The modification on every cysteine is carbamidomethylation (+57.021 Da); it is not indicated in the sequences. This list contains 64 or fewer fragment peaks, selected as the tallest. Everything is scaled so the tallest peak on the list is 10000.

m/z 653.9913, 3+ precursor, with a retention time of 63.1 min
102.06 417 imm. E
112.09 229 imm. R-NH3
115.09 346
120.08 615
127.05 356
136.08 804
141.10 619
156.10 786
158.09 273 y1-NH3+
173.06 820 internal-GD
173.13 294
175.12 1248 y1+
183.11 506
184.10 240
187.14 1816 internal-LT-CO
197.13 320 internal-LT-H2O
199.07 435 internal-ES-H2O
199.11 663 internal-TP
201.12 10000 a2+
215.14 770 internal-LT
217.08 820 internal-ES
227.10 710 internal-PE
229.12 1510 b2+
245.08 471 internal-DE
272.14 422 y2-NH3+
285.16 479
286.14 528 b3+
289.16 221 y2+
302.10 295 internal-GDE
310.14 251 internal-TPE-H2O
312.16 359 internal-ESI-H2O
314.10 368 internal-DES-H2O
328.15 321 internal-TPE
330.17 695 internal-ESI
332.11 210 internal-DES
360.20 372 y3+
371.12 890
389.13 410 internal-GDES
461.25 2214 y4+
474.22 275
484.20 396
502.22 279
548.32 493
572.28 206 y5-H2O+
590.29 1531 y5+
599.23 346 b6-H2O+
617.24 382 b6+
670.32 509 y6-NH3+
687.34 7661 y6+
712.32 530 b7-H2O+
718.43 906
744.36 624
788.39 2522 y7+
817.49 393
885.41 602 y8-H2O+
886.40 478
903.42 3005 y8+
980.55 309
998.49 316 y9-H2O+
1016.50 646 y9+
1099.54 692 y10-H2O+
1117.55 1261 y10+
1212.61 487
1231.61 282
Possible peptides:
1. DIGDESILTIDTPETANR | 99%
Theoretical neutral mass: 1958.9433 Da | Error: +4.5 ppm | Precursor neutral mass: 1958.952 Da

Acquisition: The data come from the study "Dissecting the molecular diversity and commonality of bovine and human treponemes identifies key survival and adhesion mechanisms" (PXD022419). Comparative genomics of bovine digital dermatitis treponemes, human treponemes and a bovine gastrointestinal treponeme, supported by shotgun proteomics of the sequenced strains grown in routine culture. Proteomes were used to confirm expression of genes unique to bovine strains, such as the phosphate utilisation cluster and the mannuronic acid sugar pathway. Experimental condition: organism: Treponema sp. T19; material: cell pellet. Proteolysis: trypsin. Spectra from Q Exactive.